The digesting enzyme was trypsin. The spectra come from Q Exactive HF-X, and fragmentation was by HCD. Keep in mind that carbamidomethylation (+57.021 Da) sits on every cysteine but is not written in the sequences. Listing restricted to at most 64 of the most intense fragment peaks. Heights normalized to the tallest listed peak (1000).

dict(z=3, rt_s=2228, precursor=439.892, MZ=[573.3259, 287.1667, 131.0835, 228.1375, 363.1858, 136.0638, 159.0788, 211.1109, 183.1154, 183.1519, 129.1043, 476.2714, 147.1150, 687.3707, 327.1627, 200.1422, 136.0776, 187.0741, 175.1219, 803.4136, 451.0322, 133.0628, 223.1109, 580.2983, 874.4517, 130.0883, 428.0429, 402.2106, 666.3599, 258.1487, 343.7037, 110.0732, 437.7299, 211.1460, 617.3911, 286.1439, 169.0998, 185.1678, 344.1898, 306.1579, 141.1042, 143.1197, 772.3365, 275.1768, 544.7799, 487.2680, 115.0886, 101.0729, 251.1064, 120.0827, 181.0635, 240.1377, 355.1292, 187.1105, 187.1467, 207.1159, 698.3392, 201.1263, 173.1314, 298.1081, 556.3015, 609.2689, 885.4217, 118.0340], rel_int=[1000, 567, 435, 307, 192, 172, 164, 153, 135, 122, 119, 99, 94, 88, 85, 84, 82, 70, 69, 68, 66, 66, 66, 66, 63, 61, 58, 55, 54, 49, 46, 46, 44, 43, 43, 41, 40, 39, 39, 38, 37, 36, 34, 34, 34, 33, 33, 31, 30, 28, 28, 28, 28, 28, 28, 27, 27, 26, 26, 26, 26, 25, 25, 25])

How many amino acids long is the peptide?
Length: 12 residues.

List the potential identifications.
SAADVAHDYLQK
Chance of being right: 99%

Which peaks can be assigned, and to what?
101.0729: imm Q; 110.0732: imm H; 129.1043: y1-H2O; 130.0883: y1-NH3; 131.0835: a2; 136.0776: imm Y; 147.1150: y1; 159.0788: b2; 258.1487: y2-NH3; 275.1768: y2; 286.1439: int ADV; 402.2106: y6 2+; 437.7299: y7 2+; 487.2680: y8 2+; 544.7799: y9 2+; 580.2983: y10 2+; 666.3599: y5; 803.4136: y6; 874.4517: y7

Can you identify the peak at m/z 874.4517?
m/z 874.4517, ion y7, the last 7 residues (AHDYLQK), charge 1+.